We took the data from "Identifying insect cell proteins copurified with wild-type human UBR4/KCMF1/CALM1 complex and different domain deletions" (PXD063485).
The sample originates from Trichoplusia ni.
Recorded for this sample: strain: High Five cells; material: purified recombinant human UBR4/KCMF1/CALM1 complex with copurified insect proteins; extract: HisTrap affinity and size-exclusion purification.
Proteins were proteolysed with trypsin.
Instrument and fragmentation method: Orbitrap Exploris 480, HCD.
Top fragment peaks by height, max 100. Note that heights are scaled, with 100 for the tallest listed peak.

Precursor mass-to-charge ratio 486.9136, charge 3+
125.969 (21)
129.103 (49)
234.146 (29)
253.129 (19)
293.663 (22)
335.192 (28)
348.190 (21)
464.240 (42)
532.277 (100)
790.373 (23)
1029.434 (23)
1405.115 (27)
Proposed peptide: SRKPAESGNPSNSK
Assignment confidence: good
Mods: none
Chemical formula: C58H99N21O23
Calculated monoisotopic mass: 1457.7223 Da
Error: -2.3 ppm
Intensity explained: 72%
Cleavages seen: 4 of 13
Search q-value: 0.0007
Taxon: Trichoplusia ni
Observed mass: 1457.719 Da
Order taken from the database: S1-E6, S7-N9, P10-S11, S13-K14
Labelled peaks:
234.146  y2+ +SK
348.190  y3+ +N
532.277  y5+ +PS
790.373  y8+ +SGN
335.192  b6++
464.240  b9++ +SGN
129.103  y1-H2O+